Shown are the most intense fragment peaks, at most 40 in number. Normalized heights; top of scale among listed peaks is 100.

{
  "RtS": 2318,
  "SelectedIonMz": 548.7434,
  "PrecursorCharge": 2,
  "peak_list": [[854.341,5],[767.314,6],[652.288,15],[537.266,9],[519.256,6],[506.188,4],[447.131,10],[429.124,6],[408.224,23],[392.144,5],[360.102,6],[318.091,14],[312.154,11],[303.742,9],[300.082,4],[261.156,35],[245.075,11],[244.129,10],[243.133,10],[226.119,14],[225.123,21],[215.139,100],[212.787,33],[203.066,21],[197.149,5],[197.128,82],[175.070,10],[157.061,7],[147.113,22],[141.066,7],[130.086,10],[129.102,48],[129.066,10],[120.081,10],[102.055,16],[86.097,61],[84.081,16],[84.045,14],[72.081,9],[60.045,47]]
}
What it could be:
  ELSDDEFNK (0.99)
Calculated monoisotopic mass: 1095.4720 Da
Mass error: +0.2 ppm
Explained intensity: 76%
Bond coverage: 7 of 8
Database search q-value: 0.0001
Residues whose order the peaks leave open: E1-L2
Annotated peaks:
- imm. S, 60.045
- imm. E-H2O, 84.045
- imm. K-NH3, 84.081
- imm. L/I, 86.097
- a1+, 102.055
- imm. F, 120.081
- y1-H2O+, 129.102
- y1-NH3+, 130.086
- y1+, 147.113
- internal SD-CO, 175.070
- internal SD, 203.066
- a2+, 215.139
- b2-H2O+, 225.123
- b2+, 243.133
- y2-NH3+, 244.129
- internal DE, 245.075
- y2+, 261.156
- internal SDD-H2O, 300.082
- b3-H2O+, 312.154
- internal SDD, 318.091
- internal DDE, 360.102
- internal DEF, 392.144
- y3+, 408.224
- internal SDDE, 447.131
- internal DEFN, 506.188
- y4-H2O+, 519.256
- y4+, 537.266
- y5+, 652.288
- y6+, 767.314
- y7+, 854.341

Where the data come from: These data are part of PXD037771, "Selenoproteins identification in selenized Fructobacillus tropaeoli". This one is from Fructobacillus tropaeoli. Recorded for this sample: strain: CRL 2034; material: cell-free extract; medium: MRSf; time: 24 h growth; extract: size-exclusion chromatography selenium peak fraction, trypsin digest. The protein sample was treated with trypsin for digestion. Setup: Q Exactive HF, HCD.